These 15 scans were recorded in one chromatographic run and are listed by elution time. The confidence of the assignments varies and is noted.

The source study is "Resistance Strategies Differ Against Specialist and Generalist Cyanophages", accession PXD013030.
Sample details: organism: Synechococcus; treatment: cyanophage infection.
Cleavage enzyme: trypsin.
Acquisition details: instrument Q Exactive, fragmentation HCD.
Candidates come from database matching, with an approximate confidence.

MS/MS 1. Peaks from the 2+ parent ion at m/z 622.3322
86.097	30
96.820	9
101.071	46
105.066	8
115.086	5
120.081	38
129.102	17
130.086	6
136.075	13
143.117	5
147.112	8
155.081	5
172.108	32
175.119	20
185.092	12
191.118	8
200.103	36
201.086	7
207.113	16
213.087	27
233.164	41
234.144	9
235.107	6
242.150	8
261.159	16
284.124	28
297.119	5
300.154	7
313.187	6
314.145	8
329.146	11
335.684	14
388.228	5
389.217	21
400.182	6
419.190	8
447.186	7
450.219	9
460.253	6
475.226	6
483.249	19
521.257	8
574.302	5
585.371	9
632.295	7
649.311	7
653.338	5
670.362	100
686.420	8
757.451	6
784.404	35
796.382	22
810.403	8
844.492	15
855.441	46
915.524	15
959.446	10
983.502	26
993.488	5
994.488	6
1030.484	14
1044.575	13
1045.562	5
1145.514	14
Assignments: y1 = 175.119, y5 = 585.371, y6 = 686.420, y7 = 757.451, y8 = 844.492, y9 = 915.524, y10 = 1044.575, b2 = 200.103, b3 = 329.146, b4 = 400.182, a1 = 101.071, a2 = 172.108, Imm-L/I = 86.097
What it could be:
- (cam)-AAEASATPLTVR (prob. 0.65)

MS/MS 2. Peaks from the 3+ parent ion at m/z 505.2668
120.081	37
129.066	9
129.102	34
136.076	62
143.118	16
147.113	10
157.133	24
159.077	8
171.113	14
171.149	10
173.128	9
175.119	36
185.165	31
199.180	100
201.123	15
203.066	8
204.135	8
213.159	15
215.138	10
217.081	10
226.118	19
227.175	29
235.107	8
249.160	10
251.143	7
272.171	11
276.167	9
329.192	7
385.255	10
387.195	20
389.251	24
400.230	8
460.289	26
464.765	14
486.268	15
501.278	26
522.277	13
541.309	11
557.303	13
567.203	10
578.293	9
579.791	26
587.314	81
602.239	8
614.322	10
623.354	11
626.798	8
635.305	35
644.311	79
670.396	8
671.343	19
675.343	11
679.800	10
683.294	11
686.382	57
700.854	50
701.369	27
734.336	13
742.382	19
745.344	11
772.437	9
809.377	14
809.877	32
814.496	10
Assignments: y1 = 175.119, y2 = 272.171, y3 = 387.195, y4 = 486.268, y5 = 587.314, y6 = 686.382, y8(2+) = 464.765, y9(2+) = 522.277, y10(2+) = 579.791, y11(2+) = 644.311, y12(2+) = 700.854, b2 = 227.175, y11-H2O(2+) = 635.305, b6-NH3 = 683.294, a2 = 199.180, VT-CO internal = 173.128, VT internal = 201.123
What it could be:
- LLEDDNKVTVS(fo)PR (prob. 0.90)

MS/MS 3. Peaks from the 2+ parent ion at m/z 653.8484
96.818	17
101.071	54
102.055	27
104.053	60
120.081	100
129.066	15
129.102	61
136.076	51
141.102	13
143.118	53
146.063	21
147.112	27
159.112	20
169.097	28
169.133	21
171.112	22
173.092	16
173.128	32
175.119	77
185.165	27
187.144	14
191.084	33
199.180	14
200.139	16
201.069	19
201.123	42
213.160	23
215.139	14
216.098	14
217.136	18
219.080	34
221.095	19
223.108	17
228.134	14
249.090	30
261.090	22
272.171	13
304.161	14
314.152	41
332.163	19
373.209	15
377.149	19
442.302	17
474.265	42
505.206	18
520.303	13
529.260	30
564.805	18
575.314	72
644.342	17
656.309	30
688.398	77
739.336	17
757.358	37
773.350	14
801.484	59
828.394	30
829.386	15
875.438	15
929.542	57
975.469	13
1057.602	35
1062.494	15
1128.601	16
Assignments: y1 = 175.119, y2 = 304.161, y4 = 474.265, y5 = 575.314, y6 = 688.398, y7 = 801.484, y8 = 929.542, y9 = 1057.602, b2 = 249.090, b3 = 377.149, b4 = 505.206, y9-H2O(2+) = 520.303, a2 = 221.095, prec-H2O(2+) = 644.342, Imm-Q = 101.071, Imm-E = 102.055, Imm-M = 104.053
What it could be:
- M(ox)TQQLLTGLER via the M+1 peak (prob. 0.99)

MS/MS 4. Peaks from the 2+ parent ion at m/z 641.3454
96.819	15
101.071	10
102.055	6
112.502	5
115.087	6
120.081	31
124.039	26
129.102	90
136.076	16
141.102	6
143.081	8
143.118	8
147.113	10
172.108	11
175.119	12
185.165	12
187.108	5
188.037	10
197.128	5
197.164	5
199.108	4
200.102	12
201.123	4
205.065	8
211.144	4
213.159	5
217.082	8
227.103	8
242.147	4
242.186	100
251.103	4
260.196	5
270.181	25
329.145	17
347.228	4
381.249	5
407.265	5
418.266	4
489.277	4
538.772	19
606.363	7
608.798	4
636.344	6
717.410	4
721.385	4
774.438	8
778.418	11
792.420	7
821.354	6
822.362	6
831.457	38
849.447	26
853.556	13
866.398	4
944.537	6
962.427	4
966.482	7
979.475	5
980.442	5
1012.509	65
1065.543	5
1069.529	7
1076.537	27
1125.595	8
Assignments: nothing assigned
What it could be: no confident match

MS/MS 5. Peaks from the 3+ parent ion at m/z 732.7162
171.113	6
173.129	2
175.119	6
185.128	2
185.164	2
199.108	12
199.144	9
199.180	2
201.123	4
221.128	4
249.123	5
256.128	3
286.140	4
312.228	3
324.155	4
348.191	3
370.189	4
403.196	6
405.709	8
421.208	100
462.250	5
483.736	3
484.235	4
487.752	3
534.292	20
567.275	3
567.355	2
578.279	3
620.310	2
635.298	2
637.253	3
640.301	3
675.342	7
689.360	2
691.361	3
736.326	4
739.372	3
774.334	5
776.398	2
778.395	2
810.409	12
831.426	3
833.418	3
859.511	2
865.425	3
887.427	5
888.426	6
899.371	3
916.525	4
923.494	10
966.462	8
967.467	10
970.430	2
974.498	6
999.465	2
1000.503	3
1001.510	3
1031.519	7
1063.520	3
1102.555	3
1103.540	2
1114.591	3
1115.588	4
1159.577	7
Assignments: y5 = 620.310, y7 = 776.398, y9 = 974.498, y9(2+) = 487.752, y10 = 1031.519, y11 = 1102.555, y12 = 1159.577, b6 = 640.301, b7 = 739.372, b7(2+) = 370.189, b8 = 810.409, b8(2+) = 405.709, b9 = 923.494, b9(2+) = 462.250
What it could be:
- REPDAAVAIIGAGPTGVELAC(cam)K via the M+1 peak (prob. 0.90)

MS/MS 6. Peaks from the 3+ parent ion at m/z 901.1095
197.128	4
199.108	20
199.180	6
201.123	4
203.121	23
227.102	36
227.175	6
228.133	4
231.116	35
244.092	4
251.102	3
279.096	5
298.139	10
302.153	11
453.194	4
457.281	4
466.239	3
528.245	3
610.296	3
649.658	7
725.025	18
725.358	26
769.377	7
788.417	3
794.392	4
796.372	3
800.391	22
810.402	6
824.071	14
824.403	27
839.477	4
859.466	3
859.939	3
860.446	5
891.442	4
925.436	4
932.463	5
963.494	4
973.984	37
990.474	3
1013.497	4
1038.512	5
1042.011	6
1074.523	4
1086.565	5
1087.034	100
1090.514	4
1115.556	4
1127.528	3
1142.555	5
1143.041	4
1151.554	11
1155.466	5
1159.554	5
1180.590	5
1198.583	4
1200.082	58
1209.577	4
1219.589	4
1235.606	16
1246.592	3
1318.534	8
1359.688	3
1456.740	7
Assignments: y4 = 466.239, y9 = 963.494, y14(2+) = 810.402, y15(2+) = 859.939, y17(2+) = 973.984, y18(2+) = 1038.512, y19(2+) = 1087.034, y20(2+) = 1151.554, y21(2+) = 1200.082, y21(3+) = 800.391, y22(2+) = 1235.606, y22(3+) = 824.071, b2 = 231.116, b3 = 302.153, b5 = 528.245, y10-H2O = 1074.523, y20-H2O(2+) = 1142.555, y20-NH3(2+) = 1143.041, b14-NH3(2+) = 796.372, a2 = 203.121, PE-CO internal = 199.108, PE internal = 227.102, APE internal = 298.139, PEPE internal = 453.194, y22(3+) 13C = 824.403, y15(2+) 13C = 860.446
What it could be:
- VMAPEPEPMVELEREPSALEAYGR via the M+1 peak (prob. 0.90)

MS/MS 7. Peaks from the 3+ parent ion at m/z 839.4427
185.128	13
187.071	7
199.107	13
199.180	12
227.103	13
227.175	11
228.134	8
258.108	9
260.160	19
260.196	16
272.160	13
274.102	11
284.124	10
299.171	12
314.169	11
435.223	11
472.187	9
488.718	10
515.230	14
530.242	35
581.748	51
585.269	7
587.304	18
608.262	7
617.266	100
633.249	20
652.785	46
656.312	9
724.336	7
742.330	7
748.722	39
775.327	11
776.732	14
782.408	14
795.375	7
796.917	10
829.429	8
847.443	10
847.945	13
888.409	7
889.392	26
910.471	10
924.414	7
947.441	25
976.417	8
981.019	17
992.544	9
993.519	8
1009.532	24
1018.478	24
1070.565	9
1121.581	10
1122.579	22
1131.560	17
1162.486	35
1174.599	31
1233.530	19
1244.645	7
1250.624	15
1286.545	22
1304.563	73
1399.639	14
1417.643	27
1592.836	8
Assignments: y2 = 260.196, y5 = 587.304, y7 = 829.429, y10 = 1174.599, y14 = 1592.836, y14(2+) = 796.917, y15(2+) = 847.443, y18(2+) = 981.019, y19(2+) = 1009.532, y21(2+) = 1122.579, y21(3+) = 748.722, y22(3+) = 782.408, b3 = 272.160, y15(2+) 13C = 847.945
What it could be:
- VATPEGPGLTPALHPFTLEPDDLK via the M+1 peak (prob. 0.90)

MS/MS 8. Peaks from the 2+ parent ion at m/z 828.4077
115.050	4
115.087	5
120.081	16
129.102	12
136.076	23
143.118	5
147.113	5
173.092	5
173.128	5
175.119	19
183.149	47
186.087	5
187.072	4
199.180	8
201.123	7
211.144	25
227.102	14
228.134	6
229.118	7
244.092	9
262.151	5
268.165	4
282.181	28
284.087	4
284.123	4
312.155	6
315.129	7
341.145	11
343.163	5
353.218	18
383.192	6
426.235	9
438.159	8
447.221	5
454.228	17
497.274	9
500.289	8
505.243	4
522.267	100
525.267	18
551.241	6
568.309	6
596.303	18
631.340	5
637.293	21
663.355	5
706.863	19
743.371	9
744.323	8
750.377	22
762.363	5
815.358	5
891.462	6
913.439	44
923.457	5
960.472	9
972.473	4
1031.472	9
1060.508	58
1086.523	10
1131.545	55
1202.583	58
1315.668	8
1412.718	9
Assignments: y1 = 175.119, y2 = 262.151, y4 = 522.267, y5 = 637.293, y6 = 750.377, y7 = 913.439, y8 = 1060.508, y9 = 1131.545, y10 = 1202.583, y11 = 1315.668, y12 = 1412.718, y12(2+) = 706.863, b2 = 115.050, b3 = 244.092, b4 = 341.145, b5 = 454.228, b6 = 525.267, b7 = 596.303, b8 = 743.371, y4-NH3 = 505.243, a5 = 426.235, a6 = 497.274, a7 = 568.309, PI-CO internal = 183.149, GE internal = 187.072, LD-CO internal = 201.123, PI internal = 211.144, EP internal = 227.102, LD internal = 229.118, PIA internal = 282.181, GEP internal = 284.123, PIAA internal = 353.218, PIAAF internal = 500.289, Imm-F = 120.081, Imm-Y = 136.076
What it could be:
- GGEPIAAFYLDPYSR (prob. 0.99)

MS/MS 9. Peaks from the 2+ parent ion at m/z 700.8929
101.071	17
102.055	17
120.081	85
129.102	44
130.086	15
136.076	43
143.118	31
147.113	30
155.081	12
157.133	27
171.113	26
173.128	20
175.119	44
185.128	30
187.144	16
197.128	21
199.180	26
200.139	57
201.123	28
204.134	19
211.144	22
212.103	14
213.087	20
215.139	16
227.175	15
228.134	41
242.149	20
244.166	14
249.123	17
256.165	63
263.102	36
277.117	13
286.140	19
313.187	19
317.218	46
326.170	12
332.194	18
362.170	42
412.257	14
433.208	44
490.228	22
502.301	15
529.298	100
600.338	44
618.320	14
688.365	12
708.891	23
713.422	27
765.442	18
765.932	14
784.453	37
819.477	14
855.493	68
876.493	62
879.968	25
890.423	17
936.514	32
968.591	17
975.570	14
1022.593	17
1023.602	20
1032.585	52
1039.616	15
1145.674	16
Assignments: y1 = 147.113, y4 = 529.298, y5 = 600.338, y6 = 713.422, y7 = 784.453, y8 = 855.493, y10 = 1039.616, b2 = 263.102, b3 = 362.170, b4 = 433.208, b7 = 688.365, y1-H2O = 129.102, y1-NH3 = 130.086, y10-NH3 = 1022.593, AIA internal = 256.165, DVA internal = 286.140, Imm-F = 120.081, y10-NH3 13C = 1023.602
What it could be:
- FDVAIAALAPD(cam)LK (prob. 0.25)
- FDVAIAALAPDLK(cam) (prob. 0.05)
These differ only in where the modification sits.

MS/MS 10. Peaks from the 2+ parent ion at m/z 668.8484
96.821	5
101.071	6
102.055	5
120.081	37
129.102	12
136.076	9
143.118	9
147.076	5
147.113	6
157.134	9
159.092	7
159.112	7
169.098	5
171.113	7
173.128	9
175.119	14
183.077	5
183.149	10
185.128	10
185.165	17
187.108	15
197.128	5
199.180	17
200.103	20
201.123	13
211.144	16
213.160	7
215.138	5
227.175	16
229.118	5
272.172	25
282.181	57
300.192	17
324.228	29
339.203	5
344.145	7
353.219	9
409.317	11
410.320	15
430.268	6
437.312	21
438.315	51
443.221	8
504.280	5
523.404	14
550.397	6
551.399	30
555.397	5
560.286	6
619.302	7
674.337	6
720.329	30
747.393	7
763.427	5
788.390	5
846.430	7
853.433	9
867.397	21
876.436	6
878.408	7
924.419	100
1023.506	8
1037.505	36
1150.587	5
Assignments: y1 = 175.119, y2 = 272.172, y6 = 720.329, y7 = 867.397, y8 = 924.419, y9 = 1037.505, y10 = 1150.587, b2 = 187.108, b3 = 300.192, b2-H2O = 169.098, b3-H2O = 282.181, a2 = 159.112, LG-CO internal = 143.118, LG internal = 171.113, SI-CO internal = 173.128, IL-CO internal = 199.180, SI internal = 201.123, IL internal = 227.175, Imm-E = 102.055, Imm-F = 120.081
What it could be:
- VSILGFGS(fo)FEPR (prob. 0.85)

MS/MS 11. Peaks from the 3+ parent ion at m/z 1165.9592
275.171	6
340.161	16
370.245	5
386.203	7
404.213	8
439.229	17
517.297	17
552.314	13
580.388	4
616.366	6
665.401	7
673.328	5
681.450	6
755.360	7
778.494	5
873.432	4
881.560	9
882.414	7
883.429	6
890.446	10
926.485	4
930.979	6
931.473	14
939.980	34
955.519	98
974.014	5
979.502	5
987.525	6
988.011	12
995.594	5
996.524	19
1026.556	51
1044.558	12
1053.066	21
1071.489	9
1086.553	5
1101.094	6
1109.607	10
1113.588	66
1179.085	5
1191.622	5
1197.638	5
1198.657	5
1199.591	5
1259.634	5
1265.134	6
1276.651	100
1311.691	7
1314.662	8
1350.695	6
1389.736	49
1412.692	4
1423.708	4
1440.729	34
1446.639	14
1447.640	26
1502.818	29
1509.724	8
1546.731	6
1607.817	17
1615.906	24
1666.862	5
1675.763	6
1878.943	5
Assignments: y2 = 275.171, y3 = 404.213, y4 = 517.297, y5 = 616.366, y8 = 955.519, y9 = 1026.556, y10 = 1113.588, y11 = 1276.651, y12 = 1389.736, y13 = 1502.818, y14 = 1615.906, b4 = 370.245, b10 = 995.594, b12 = 1197.638, b13 = 1311.691, b14 = 1440.729, b17(2+) = 890.446, b18 = 1878.943, b18(2+) = 939.980, b19(2+) = 996.524, b20(2+) = 1053.066, b21(2+) = 1109.607, y3-H2O = 386.203, y11-NH3 = 1259.634, b14-NH3 = 1423.708, b18-H2O(2+) = 930.979, b18-NH3(2+) = 931.473, b19-H2O(2+) = 987.525, b19-NH3(2+) = 988.011, b20-NH3(2+) = 1044.558, b21-NH3(2+) = 1101.094, PQN internal = 340.161, PQNV internal = 439.229, PQNVL internal = 552.314, PQNVLL internal = 665.401
What it could be:
- AGLKPLTSINSDNEPQNVLLIYSAPNQVLEQK via the M+2 peak (prob. 0.99)

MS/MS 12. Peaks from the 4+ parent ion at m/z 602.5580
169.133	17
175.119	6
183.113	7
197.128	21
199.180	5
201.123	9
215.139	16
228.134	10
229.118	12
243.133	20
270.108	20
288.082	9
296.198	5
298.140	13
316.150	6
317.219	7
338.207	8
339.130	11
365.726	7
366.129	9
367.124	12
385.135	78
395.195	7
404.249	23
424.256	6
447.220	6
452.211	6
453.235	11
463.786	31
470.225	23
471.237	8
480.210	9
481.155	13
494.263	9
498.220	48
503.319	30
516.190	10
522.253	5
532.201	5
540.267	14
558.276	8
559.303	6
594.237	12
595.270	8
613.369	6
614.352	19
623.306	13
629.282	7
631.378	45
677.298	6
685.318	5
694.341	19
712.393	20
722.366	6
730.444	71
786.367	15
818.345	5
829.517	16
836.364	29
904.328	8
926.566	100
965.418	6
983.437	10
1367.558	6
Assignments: y3 = 317.219, y4 = 404.249, y5 = 503.319, y6 = 631.378, y7 = 730.444, y7(2+) = 365.726, y8 = 829.517, y9 = 926.566, y9(2+) = 463.786, y14(2+) = 712.393, b2 = 243.133, b5 = 558.276, b7 = 836.364, b8 = 983.437, b12 = 1367.558, y6-H2O = 613.369, y6-NH3 = 614.352, b3-H2O = 338.207, b4-H2O = 453.235, b5-H2O = 540.267, b8-H2O = 965.418, a2 = 215.139, PV-CO internal = 169.133, PV internal = 197.128, LD-CO internal = 201.123, VQ internal = 228.134, LD internal = 229.118, PGD internal = 270.108, GDD internal = 288.082, PVV internal = 296.198, LDS-H2O internal = 298.140, LDS internal = 316.150, DSY internal = 366.129, PGDD internal = 385.135, PVVQ internal = 424.256, DSYD internal = 481.155, PGDDI internal = 498.220, PGDDIP internal = 595.270
What it could be:
- ELLDSYDFPGDDIPVVQVSGLK via the M+1 peak (prob. 0.99)

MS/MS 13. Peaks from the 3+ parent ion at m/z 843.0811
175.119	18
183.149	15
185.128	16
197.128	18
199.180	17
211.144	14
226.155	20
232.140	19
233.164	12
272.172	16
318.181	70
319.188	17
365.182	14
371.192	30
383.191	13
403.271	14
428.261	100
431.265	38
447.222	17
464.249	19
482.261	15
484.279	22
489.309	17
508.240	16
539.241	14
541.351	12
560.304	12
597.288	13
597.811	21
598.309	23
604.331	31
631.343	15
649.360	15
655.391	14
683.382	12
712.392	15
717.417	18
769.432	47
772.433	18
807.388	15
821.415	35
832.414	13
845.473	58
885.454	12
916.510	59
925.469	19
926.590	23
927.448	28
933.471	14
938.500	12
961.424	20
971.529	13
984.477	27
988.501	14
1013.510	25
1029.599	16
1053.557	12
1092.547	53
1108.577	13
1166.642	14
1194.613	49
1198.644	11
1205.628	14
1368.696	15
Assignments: y1 = 175.119, y2 = 272.172, y5 = 649.360, y7 = 821.415, y8 = 984.477, y10 = 1194.613, y10(2+) = 597.811, b3 = 371.192, b5-NH3 = 508.240, y10(2+) 13C = 598.309
What it could be:
- QLEPGVFSGSEAEPLYGDTYLPR via the M+2 peak (prob. 0.90)

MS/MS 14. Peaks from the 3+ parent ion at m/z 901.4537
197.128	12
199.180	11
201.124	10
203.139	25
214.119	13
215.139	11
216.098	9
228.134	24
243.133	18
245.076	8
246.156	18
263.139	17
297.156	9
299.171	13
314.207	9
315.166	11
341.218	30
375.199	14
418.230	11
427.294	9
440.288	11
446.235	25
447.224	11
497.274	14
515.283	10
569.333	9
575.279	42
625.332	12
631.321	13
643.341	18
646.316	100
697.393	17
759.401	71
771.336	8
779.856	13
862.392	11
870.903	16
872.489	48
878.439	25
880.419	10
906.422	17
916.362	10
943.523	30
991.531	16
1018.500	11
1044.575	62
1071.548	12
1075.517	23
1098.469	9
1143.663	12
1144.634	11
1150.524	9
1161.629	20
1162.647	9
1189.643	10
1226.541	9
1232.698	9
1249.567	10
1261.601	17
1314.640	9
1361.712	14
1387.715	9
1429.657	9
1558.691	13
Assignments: y2 = 246.156, y3 = 375.199, y4 = 446.235, y5 = 575.279, y6 = 646.316, y7 = 759.401, y8 = 872.489, y9 = 943.523, y10 = 1044.575, y13 = 1387.715, b2 = 216.098, b3 = 315.166, b5 = 515.283, b6 = 643.341, b11 = 1071.548, b13 = 1314.640, b14 = 1429.657, b15 = 1558.691, b3-H2O = 297.156, b5-H2O = 497.274, b6-H2O = 625.332, SI internal = 201.124, NL internal = 228.134, ED internal = 245.076, IQG internal = 299.171
What it could be:
- QSVSIQGGSNLNEDEVTALLAEAEAR via the M+1 peak (prob. 0.90)

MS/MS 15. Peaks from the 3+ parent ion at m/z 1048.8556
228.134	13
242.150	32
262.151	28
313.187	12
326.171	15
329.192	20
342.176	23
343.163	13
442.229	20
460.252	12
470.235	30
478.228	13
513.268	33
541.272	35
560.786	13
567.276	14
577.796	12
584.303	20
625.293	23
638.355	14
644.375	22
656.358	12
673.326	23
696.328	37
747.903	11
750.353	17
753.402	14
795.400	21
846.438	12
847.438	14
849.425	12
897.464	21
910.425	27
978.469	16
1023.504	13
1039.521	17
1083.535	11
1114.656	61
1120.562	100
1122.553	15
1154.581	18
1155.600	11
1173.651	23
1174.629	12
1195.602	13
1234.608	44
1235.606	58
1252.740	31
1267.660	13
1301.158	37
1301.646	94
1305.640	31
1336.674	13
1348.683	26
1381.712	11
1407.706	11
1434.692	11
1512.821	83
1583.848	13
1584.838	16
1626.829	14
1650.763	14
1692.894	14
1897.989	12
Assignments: y2 = 262.151, y4 = 478.228, y5 = 625.293, y6 = 696.328, y7 = 795.400, y8 = 910.425, y9 = 1023.504, y10 = 1120.562, y10(2+) = 560.786, y11 = 1234.608, y12 = 1305.640, y13 = 1434.692, y15 = 1650.763, b7 = 656.358, b8 = 753.402, b10 = 1083.535, b11 = 1154.581, b12 = 1267.660, b13 = 1381.712, b7-H2O = 638.355, QAL internal = 313.187, PLD internal = 326.171, NLD internal = 343.163, y11 13C = 1235.606
What it could be:
- LPVASTSPW(ox)QALNLDTEANPLDVAFTDSR (prob. 0.60)
- LPVASTSP(ox)WQALNLDTEANPLDVAFTDSR (prob. 0.10)
These differ only in where the modification sits.